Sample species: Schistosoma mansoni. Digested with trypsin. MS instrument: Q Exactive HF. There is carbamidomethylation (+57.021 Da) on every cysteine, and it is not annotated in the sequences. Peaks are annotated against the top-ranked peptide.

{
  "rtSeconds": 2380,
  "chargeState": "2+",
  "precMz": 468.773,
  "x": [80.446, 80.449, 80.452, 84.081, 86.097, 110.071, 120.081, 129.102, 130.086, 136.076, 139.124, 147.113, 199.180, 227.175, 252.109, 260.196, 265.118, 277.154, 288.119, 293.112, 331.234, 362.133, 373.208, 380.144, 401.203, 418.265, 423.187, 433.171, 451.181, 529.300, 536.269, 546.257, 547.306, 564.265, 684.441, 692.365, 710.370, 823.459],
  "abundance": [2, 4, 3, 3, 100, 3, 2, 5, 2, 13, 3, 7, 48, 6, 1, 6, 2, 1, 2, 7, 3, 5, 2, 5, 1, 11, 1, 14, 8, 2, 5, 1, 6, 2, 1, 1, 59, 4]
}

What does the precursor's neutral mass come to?
(m/z − 1.00728) × 2 = 935.531 Da.

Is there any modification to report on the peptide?
None to report.

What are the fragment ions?
84.081 [immonium K-NH3] | 86.097 [immonium L/I] | 129.102 [y1-H2O] | 130.086 [y1-NH3] | 136.076 [immonium Y] | 147.113 [y1] | 199.180 [a2] | 227.175 [b2] | 260.196 [y2] | 265.118 [internal YE-CO] | 277.154 [internal IY] | 288.119 [internal ESA] | 293.112 [internal YE] | 331.234 [y3] | 362.133 [internal YES-H2O] | 380.144 [internal YES] | 401.203 [internal ESAI] | 418.265 [y4] | 451.181 [internal YESA] | 529.300 [y5-H2O] | 547.306 [y5] | 692.365 [y6-H2O] | 710.370 [y6] | 823.459 [y7]

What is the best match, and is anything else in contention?
LIYESAIK - 0.99

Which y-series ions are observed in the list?
y1, y2, y3, y4, y5, y6 and y7.

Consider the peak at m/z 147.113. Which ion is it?
That peak, m/z 147.113, is y1: the last residue (K), charge 1+.

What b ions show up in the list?
b2.